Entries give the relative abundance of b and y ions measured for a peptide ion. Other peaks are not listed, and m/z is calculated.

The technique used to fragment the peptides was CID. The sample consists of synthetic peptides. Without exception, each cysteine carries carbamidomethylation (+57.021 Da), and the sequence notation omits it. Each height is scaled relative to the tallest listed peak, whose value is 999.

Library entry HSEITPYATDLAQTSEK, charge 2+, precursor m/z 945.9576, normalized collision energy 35
```text
* 276.155|8 = y2
* 354.141|37 = b3
* 363.187|26 = y3
* 446.225|12 = y8^2
* 464.235|57 = y4
* 467.225|137 = b4
* 500.740|4 = b9^2
* 532.267|66 = y10^2
* 558.254|9 = b10^2
* 568.273|184 = b5
* 592.294|29 = y5
* 650.314|5 = b12^2
* 662.325|26 = y12^2
* 663.331|83 = y6
* 665.325|6 = b6
* 714.344|14 = b13^2
* 764.868|20 = b14^2
* 769.391|5 = y14^2
* 776.415|178 = y7
* 828.389|51 = b7
* 877.428|21 = y16^2
* 891.442|77 = y8
* 899.426|62 = b8
* 992.490|112 = y9
* 1000.473|33 = b9
* 1063.527|99 = y10
* 1115.500|132 = b10
* 1226.590|28 = y11
* 1228.584|63 = b11
* 1299.622|68 = b12
* 1323.643|999 = y12
* 1424.690|404 = y13
* 1427.680|60 = b13
* 1528.728|25 = b14
* 1537.774|106 = y14
* 1615.760|10 = b15
* 1666.817|125 = y15
* 1744.802|23 = b16
* 1753.849|40 = y16
```

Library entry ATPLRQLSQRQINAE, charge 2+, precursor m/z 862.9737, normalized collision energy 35
```text
* 270.145|10 = b3
* 333.140|51 = y3
* 383.229|36 = b4
* 434.256|13 = b8^2
* 446.225|23 = y4
* 473.241|32 = y8^2
* 498.285|22 = b9^2
* 539.330|233 = b5
* 574.283|71 = y5
* 576.336|578 = b10^2
* 593.812|48 = y10^2
* 640.365|216 = b11^2
* 667.389|165 = b6
* 671.863|172 = y11^2
* 696.907|256 = b12^2
* 728.405|140 = y12^2
* 730.384|300 = y6
* 753.929|999 = b13^2
* 776.931|729 = y13^2
* 780.473|705 = b7
* 789.447|623 = b14^2
* 827.455|123 = y14^2
* 867.505|67 = b8
* 945.475|592 = y8
* 995.563|316 = b9
* 1058.559|413 = y9
* 1151.664|134 = b10
* 1186.617|566 = y10
* 1342.719|13 = y11
* 1392.807|14 = b12
* 1455.803|5 = y12
* 1506.850|2 = b13
* 1552.855|7 = y13
```

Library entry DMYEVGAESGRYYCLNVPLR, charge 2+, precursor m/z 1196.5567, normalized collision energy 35
```text
* 385.256|36 = y3
* 410.138|7 = b3
* 484.324|23 = y4
* 539.181|14 = b4
* 598.256|18 = b11^2
* 598.367|18 = y5
* 638.249|3 = b5
* 677.358|9 = y10^2
* 679.788|2 = b12^2
* 695.271|3 = b6
* 705.869|18 = y11^2
* 711.451|30 = y6
* 749.385|242 = y12^2
* 761.319|1 = b13^2
* 766.308|6 = b7
* 813.906|11 = y13^2
* 841.335|3 = b14^2
* 849.425|18 = y14^2
* 871.482|52 = y7
* 877.936|47 = y15^2
* 895.350|7 = b8
* 927.470|352 = y16^2
* 982.382|8 = b9
* 991.991|23 = y17^2
* 1004.432|6 = b17^2
* 1034.545|66 = y8
* 1039.404|4 = b10
* 1073.523|45 = y18^2
* 1109.501|6 = b19^2
* 1139.043|999 = y19^2
* 1195.505|1 = b11
* 1197.609|20 = y9
* 1353.710|3 = y10
* 1358.568|12 = b12
* 1410.731|4 = y11
* 1497.763|9 = y12
* 1521.631|19 = b13
* 1626.806|2 = y13
* 1681.662|22 = b14
* 1697.843|4 = y14
* 1754.864|4 = y15
* 1794.746|19 = b15
* 1853.933|1 = y16
* 1908.789|28 = b16
* 1982.975|1 = y17
```

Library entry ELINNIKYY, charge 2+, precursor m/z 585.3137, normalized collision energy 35
```text
* 182.081|212 = y1
* 243.134|132 = b2
* 345.145|975 = y2
* 356.218|66 = b3
* 407.708|24 = y6^2
* 413.245|14 = b7^2
* 464.250|227 = y7^2
* 470.261|57 = b4
* 473.239|999 = y3
* 494.777|330 = b8^2
* 520.792|61 = y8^2
* 586.324|1 = y4
* 697.388|319 = b6
* 700.366|187 = y5
* 814.409|456 = y6
* 825.483|327 = b7
* 927.493|228 = y7
* 988.546|423 = b8
* 1040.578|7 = y8
```

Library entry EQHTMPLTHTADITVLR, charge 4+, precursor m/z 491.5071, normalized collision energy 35
```text
* 144.605|1 = y2^2
* 175.119|77 = y1
* 194.139|82 = y3^2
* 244.663|319 = y4^2
* 248.611|2 = b4^2
* 258.108|49 = b2
* 288.203|660 = y2
* 301.205|48 = y5^2
* 314.131|141 = b5^2
* 342.529|14 = y9^3
* 359.171|13 = b9^3
* 362.658|14 = b6^2
* 376.212|11 = y10^3
* 387.271|999 = y3
* 392.854|16 = b10^3
* 394.237|6 = y7^2
* 395.167|16 = b3
* 413.907|10 = y11^3
* 416.533|25 = b11^3
* 419.200|23 = b7^2
* 444.761|115 = y8^2
* 446.258|914 = y12^3
* 454.875|64 = b12^3
* 469.724|31 = b8^2
* 488.319|23 = y4
* 489.938|1 = y13^3
* 492.570|1 = b13^3
* 496.215|16 = b4
* 523.620|20 = y14^3
* 526.252|147 = b14^3
* 538.253|28 = b9^2
* 559.275|12 = b15^3
* 563.814|149 = y10^2
* 569.307|31 = y15^3
* 588.777|17 = b10^2
* 601.403|37 = y5
* 620.356|70 = y11^2
* 624.296|17 = b11^2
* 627.255|134 = b5
* 668.883|898 = y12^2
* 681.809|394 = b12^2
* 716.430|64 = y6
* 724.308|36 = b6
* 734.403|3 = y13^2
* 784.927|4 = y14^2
* 787.467|18 = y7
* 788.875|112 = b14^2
* 837.392|1 = b7
* 838.409|10 = b15^2
* 853.456|3 = y15^2
* 888.515|7 = y8
* 894.951|6 = b16^2
* 1025.574|2 = y9
* 1362.611|1 = b12
```

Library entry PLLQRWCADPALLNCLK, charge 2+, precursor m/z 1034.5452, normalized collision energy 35
```text
* 324.228|1 = b3
* 420.228|18 = y3
* 452.287|3 = b4
* 513.271|1 = b8^2
* 522.281|1 = y9^2
* 534.270|46 = y4
* 570.785|8 = b9^2
* 608.388|21 = b5
* 619.311|1 = b10^2
* 647.354|47 = y5
* 654.830|22 = b11^2
* 711.372|32 = b12^2
* 760.439|36 = y6
* 767.914|14 = b13^2
* 794.467|17 = b6
* 808.905|3 = y13^2
* 824.935|20 = b14^2
* 831.476|8 = y7
* 872.935|8 = y14^2
* 928.528|762 = y8
* 929.477|342 = y15^2
* 954.498|20 = b7
* 961.492|56 = b16^2
* 1025.535|66 = b8
* 1043.555|30 = y9
* 1114.593|13 = y10
* 1140.562|999 = b9
* 1237.615|6 = b10
* 1274.623|12 = y11
* 1308.652|39 = b11
* 1421.736|64 = b12
* 1460.703|13 = y12
* 1534.820|60 = b13
* 1616.804|4 = y13
* 1648.863|23 = b14
* 1744.862|2 = y14
* 1808.893|2 = b15
* 1857.946|1 = y15
* 1921.978|3 = b16
```

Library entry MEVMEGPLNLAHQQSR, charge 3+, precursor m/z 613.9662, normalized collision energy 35
```text
* 175.119|1 = y1
* 261.090|154 = b2
* 262.151|24 = y2
* 328.167|2 = y5^2
* 360.159|107 = b3
* 363.686|4 = y6^2
* 390.210|12 = y3
* 420.228|7 = y7^2
* 477.249|24 = y8^2
* 491.199|28 = b4
* 518.268|23 = y4
* 533.791|11 = y9^2
* 582.318|97 = y10^2
* 620.242|13 = b5
* 655.327|37 = y5
* 661.815|1 = b12^2
* 675.350|345 = y12^2
* 677.263|18 = b6
* 726.364|39 = y6
* 740.870|589 = y13^2
* 774.316|4 = b7
* 790.404|999 = y14^2
* 833.390|2 = b15^2
* 839.448|11 = y7
* 854.925|164 = y15^2
* 887.400|4 = b8
* 953.491|11 = y8
* 1001.443|5 = b9
* 1066.575|3 = y9
* 1114.527|1 = b10
* 1185.564|1 = b11
* 1220.649|1 = y11
* 1322.623|1 = b12
```